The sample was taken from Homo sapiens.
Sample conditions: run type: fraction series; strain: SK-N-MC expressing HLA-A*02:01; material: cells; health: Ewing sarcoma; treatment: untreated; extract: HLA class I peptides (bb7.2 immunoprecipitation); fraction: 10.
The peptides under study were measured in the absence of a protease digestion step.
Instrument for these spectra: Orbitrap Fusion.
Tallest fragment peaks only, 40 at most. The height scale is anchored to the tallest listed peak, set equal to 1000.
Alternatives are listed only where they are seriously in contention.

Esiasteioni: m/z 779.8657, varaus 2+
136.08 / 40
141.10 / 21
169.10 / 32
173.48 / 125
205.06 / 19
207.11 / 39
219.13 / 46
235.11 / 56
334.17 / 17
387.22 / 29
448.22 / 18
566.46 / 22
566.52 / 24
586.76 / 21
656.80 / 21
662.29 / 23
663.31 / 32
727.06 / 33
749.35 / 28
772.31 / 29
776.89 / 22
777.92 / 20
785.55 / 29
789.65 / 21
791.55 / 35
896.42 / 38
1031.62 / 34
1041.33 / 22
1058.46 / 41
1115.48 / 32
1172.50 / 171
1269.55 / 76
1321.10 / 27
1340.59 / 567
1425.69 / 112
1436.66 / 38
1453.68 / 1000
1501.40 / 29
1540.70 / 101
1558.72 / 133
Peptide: YAVNSQFTM(+15.99)GGPAIS (prob. 99%)
Chemical formula: C68H103N17O23S | Theoretical neutral mass: 1557.7133 Da | Error: +2.2 ppm | Bonds covered: 11 of 14 | From protein: Histone-arginine methyltransferase CARM1 (CARM1, Q86X55) | Location: 578-592 | Taxon: Homo sapiens | Order not fixed by the main ion series: Y1-A2, S5-Q6, T8-M9
Matched peaks: Imm-Y 136.08, internal-PA-CO 141.10, internal-PA 169.10, internal-M(+15.99)G 205.06, a2 207.11, y2 219.13, b2 235.11, b3 334.17, y4 387.22, b4 448.22, b6 663.31, y8 749.35, y9 896.42, b9 1058.46, b10 1115.48, b11 1172.50, b12 1269.55, b13 1340.59, a14 1425.69, b14 1453.68, precursor 1558.72